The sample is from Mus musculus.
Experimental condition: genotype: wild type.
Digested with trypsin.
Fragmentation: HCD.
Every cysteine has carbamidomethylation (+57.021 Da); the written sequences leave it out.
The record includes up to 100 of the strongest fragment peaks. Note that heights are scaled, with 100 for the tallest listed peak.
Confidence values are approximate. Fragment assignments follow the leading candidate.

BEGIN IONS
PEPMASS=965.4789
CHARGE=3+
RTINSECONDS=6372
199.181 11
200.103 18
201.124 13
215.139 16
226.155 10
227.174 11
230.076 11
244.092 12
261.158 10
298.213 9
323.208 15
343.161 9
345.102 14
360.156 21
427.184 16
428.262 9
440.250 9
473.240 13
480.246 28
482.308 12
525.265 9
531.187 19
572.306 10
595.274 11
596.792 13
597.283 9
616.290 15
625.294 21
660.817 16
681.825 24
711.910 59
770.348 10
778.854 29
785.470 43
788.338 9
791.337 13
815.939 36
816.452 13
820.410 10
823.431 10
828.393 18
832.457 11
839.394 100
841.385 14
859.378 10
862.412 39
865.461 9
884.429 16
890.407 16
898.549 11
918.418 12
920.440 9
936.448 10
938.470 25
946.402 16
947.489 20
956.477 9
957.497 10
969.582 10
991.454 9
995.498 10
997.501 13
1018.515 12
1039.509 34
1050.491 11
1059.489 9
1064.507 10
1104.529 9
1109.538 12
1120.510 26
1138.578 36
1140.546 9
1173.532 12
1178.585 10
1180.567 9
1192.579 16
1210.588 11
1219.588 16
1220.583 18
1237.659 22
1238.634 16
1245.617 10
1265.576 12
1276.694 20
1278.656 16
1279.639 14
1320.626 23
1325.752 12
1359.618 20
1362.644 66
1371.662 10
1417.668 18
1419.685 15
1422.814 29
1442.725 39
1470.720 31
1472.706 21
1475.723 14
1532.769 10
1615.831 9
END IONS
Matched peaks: {"y(3) +YYK": 473.240, "y(4) +V": 572.306, "y(6) +LF": 832.457, "y(7) +D": 947.489, "y(8) +A": 1018.515, "y(10) +SC": 1265.576, "y(11) +P": 1362.644, "y(11)(2+)": 681.825, "y(12) +L": 1475.723, "y(14)(2+) +AV": 823.431, "b(2) +AQ": 200.103, "b(12)": 1192.579, "b(12)(2+)": 596.792, "b(13)(2+) +G": 625.294, "b(14) +A": 1320.626, "b(14)(2+)": 660.817, "b(15) +V": 1419.685, "b(16) +L": 1532.769, "y(17)-NH3(2+)": 936.448, "b(13)-H2O(2+)": 616.290, "internal EGG": 244.092, "internal PPK": 323.208, "internal PSCAD": 531.187}
Call: AQGPPKPNTDEGGAVLPSCADLFVYYK (confidence 90%)
Modified residues: only the fixed ones | Calculated monoisotopic mass: 2893.3956 Da | Matched intensity: 23% | Bonds covered: 12 of 26 | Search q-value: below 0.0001 | Protein's organism: Mus musculus